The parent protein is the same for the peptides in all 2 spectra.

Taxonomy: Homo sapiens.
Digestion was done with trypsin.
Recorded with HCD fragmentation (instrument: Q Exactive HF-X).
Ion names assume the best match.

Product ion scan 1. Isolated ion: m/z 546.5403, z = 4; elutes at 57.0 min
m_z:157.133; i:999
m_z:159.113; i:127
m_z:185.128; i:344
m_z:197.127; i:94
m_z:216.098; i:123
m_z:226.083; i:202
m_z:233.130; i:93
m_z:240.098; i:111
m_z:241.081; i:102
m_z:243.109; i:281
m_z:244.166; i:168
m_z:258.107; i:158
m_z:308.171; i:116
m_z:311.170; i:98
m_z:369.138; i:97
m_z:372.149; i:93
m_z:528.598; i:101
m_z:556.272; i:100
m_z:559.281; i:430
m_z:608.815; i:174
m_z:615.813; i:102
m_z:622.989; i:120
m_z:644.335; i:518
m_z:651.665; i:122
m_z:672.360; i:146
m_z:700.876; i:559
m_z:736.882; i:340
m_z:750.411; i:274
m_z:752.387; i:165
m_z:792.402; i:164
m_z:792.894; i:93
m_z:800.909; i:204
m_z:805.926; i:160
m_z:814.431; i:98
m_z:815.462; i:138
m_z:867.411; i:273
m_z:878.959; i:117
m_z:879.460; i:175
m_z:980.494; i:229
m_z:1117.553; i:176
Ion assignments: 157.133 (a2) | 185.128 (b2) | 240.098 (internal QE-H2O) | 243.109 (internal NQ) | 258.107 (internal QE) | 308.171 (internal AVH) | 372.149 (internal NQE) | 556.272 (b5) | 559.281 (y9^2) | 608.815 (y10^2) | 644.335 (y11^2) | 700.876 (y12^2) | 750.411 (y13^2) | 752.387 (y6) | 805.926 (y14-NH3^2) | 867.411 (y7) | 878.959 (y15^2) | 879.460 (b8-NH3) | 980.494 (y8) | 1117.553 (y9)
Peptide call: ALNQEQVIAVHIDNGFMRK
ID confidence: 99%

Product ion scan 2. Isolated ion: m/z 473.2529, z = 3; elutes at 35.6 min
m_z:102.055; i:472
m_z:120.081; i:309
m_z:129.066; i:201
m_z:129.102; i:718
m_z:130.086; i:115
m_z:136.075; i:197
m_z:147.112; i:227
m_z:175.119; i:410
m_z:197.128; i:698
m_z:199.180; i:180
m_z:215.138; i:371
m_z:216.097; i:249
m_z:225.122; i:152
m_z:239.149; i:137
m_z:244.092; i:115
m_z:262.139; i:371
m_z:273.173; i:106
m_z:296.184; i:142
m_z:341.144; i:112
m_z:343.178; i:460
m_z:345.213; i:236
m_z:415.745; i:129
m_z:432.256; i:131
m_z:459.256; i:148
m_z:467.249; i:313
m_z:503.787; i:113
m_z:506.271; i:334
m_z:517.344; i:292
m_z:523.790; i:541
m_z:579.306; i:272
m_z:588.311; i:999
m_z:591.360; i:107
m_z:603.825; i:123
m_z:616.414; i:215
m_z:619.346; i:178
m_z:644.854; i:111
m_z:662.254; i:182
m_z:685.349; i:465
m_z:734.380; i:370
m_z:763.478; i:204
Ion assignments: 102.055 (a1) | 175.119 (y1) | 215.138 (a2) | 225.122 (b2-H2O) | 273.173 (y4^2) | 415.745 (y6^2) | 432.256 (y3) | 467.249 (p-H2O^3) | 523.790 (y8^2) | 579.306 (y9-H2O^2) | 588.311 (y9^2) | 644.854 (y10^2)
Peptide call: ELECIREIKER
ID confidence: 99%

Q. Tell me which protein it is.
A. GMP synthase [glutamine-hydrolyzing] (GMPS, P49915).

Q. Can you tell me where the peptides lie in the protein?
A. ELECIREIKER (223-233), ALNQEQVIAVHIDNGFMRK (259-277).

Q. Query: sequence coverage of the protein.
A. 30 of 693 residues; coverage 4%.